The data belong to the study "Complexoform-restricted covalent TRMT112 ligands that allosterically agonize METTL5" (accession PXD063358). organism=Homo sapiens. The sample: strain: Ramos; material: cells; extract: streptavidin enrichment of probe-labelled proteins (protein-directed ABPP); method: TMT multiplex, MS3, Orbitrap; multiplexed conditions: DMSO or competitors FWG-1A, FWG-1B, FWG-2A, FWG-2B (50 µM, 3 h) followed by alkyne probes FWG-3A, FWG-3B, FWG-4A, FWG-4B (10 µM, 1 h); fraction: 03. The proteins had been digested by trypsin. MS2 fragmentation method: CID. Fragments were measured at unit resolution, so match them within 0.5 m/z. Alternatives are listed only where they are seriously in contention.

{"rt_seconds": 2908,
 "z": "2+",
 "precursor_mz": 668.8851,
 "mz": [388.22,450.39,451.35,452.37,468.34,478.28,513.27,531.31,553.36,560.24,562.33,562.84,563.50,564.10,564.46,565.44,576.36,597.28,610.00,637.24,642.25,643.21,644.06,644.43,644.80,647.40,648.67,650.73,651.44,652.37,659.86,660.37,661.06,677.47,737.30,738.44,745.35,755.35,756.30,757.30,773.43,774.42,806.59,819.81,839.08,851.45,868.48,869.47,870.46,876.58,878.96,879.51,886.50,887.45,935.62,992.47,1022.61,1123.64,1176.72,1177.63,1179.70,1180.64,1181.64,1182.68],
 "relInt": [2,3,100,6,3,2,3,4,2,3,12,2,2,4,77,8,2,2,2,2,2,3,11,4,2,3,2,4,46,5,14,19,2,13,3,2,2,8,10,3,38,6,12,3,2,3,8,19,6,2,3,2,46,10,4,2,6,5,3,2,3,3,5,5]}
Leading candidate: NVTSEEILK[+304.2071] (prob. 0.99)
Modifications: a TMTpro tag on K9 | Protein match: DNA-directed RNA polymerase I subunit RPA49 (POLR1E, Q9GZS1) | Residues whose order the peaks leave open: N1-V2
Annotated peaks: 451.35 -> y1, 564.46 -> y2, 677.47 -> y3, 806.59 -> y4, 935.62 -> y5, 468.34 -> y5++, 1022.61 -> y6, 1123.64 -> y7, 562.33 -> y7++, 531.31 -> b5, 660.37 -> b6, 773.43 -> b7, 886.50 -> b8, 513.27 -> b5-H2O, 642.25 -> b6-H2O, 643.21 -> b6-NH3, 755.35 -> b7-H2O, 756.30 -> b7-NH3, 868.48 -> b8-H2O, 869.47 -> b8-NH3, 659.86 -> prec-H2O++, 452.37 -> y1 iso1, 565.44 -> y2 iso1, 757.30 -> b7-NH3 iso1, 774.42 -> b7 iso1, 870.46 -> b8-NH3 iso1, 887.45 -> b8 iso1